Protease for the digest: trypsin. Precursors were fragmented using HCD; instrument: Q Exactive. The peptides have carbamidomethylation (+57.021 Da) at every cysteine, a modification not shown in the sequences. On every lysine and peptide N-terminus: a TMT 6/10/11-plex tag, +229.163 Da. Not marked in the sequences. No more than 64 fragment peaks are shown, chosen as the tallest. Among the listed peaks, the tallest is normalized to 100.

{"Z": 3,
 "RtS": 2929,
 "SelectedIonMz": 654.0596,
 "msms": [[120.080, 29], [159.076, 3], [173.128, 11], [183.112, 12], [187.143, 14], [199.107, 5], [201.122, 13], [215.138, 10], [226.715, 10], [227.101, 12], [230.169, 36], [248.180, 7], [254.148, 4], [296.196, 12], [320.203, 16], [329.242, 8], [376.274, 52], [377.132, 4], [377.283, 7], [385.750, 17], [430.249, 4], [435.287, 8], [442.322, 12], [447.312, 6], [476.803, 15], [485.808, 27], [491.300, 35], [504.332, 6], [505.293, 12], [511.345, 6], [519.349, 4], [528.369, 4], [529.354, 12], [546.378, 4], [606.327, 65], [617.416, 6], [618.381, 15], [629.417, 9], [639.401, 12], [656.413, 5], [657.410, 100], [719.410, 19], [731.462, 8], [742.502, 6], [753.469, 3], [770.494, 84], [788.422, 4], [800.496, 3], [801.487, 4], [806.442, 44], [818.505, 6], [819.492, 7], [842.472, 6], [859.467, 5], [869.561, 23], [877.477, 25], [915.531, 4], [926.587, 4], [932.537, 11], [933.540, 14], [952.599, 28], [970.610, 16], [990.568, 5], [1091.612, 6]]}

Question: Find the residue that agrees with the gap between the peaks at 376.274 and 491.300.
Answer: The difference is 115.026, which corresponds to aspartate (D), residue mass 115.027.

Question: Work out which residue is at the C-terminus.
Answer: Lysine (K).

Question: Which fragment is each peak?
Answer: b4 at 657.410, b5 at 770.494, y3 at 606.327, y1 at 376.274, y5 at 806.442, tag ion at 230.169, y2 at 491.300, b7-H2O at 952.599, y6 at 877.477, b6 at 869.561, y4 at 719.410, b7 at 970.610, TL-CO internal at 187.143, IS internal at 201.122, b2 at 442.322, IS-H2O internal at 183.112, b3 at 529.354, b4-H2O at 639.401, IS-CO internal at 173.128, TL internal at 215.138, a4 at 629.417, y1 M+1 at 377.283, y8 at 1091.612, b3-H2O at 511.345, a5 at 742.502, y6-H2O at 859.467, y7 at 990.568, AS internal at 159.076, b5-NH3 at 753.469

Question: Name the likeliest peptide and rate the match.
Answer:
* VISQLVTLASIDDK - confident

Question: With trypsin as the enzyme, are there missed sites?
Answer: No.

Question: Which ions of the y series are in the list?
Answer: y1, y2, y3, y4, y5, y6, y7 and y8.

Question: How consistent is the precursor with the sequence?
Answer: The calculated m/z equals 654.0625; accordingly, the error equals -4.5 ppm.

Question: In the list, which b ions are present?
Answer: b2, b3, b4, b5, b6 and b7.